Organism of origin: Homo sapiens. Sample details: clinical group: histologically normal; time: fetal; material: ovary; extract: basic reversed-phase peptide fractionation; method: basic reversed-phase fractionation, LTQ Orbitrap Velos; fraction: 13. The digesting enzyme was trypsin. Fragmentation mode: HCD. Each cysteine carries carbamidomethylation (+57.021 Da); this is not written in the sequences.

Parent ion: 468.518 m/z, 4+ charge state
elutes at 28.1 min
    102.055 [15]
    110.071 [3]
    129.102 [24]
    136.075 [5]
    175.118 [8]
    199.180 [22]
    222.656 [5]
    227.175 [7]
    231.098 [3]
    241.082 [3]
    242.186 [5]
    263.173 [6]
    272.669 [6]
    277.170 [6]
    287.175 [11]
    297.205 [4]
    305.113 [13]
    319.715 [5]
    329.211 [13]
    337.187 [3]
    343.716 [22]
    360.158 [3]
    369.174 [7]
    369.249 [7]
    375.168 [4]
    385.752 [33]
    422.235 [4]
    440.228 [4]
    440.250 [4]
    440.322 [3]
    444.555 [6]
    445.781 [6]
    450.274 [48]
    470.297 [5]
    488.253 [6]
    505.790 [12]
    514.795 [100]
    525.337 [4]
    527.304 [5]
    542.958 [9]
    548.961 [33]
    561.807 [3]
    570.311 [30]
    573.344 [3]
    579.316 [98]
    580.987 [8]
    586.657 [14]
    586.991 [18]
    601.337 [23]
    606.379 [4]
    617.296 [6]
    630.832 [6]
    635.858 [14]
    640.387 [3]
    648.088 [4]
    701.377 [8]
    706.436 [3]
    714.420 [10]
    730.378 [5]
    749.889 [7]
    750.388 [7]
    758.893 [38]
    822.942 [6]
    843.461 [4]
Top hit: LLKDMLEEELLNVRR, probability 99%
PTMs: none; Molecular formula: C81H143N23O25S; Theoretical neutral mass: 1870.0346 Da; Explained intensity: 75%; From protein: Synaptonemal complex protein 2 (SYCP2, Q9BX26); Residues: 1501-1515; Protein's organism: Homo sapiens
Fragment annotation:
* 175.118 = y1
* 272.669 = y4++
* 329.211 = y5++
* 385.752 = y6++
* 450.274 = y7++
* 514.795 = y8++
* 579.316 = y9++
* 635.858 = y10++
* 701.377 = y11++
* 758.893 = y12++
* 822.942 = y13++
* 548.961 = y13+++
* 586.657 = y14+++
* 227.175 = b2
* 470.297 = b4
* 601.337 = b5
* 714.420 = b6
* 843.461 = b7
* 422.235 = b7++
* 527.304 = y4-NH3
* 640.387 = y5-NH3
* 505.790 = y8-H2O++
* 570.311 = y9-H2O++
* 749.889 = y12-H2O++
* 199.180 = a2
* 573.344 = a5
* 242.186 = internal LK
* 360.158 = internal DML
* 375.168 = internal KDM
* 488.253 = internal LKDM
* 102.055 = imm E
* 586.991 = y14+++ 13C
* 750.388 = y12-H2O++ 13C